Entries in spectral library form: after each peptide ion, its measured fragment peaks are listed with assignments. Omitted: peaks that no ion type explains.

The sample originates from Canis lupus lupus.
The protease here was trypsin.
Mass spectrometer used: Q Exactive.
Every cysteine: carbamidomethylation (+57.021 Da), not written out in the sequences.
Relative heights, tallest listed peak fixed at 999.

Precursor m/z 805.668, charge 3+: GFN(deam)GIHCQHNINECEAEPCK
177.102 435 a2
205.097 80 b2
230.095 107 int. PC-CO
258.090 179 int. PC
307.143 220 y2
386.185 55 y3-H2O
404.195 999 y3
515.227 90 y4-H2O
526.720 117 b9^2
533.237 86 y4
583.742 353 b10^2
604.277 119 y5
640.286 89 b11^2
697.310 89 b12^2
733.322 75 y6
737.636 76 y18^3
761.822 87 b13^2
799.994 81 parent-NH3^3
893.346 169 y7
894.859 62 y14^2
895.358 95 y14^2 13C
906.367 79 b15^2
915.377 62 b8
941.880 94 b16^2
963.386 168 y15^2
1006.402 75 b17^2
1022.388 126 y8
1052.435 77 b9
1097.438 90 y18-NH3^2
1105.954 185 y18^2
1136.432 283 y9
1249.512 91 y10
1363.562 88 y11
Posterior probability: 0.95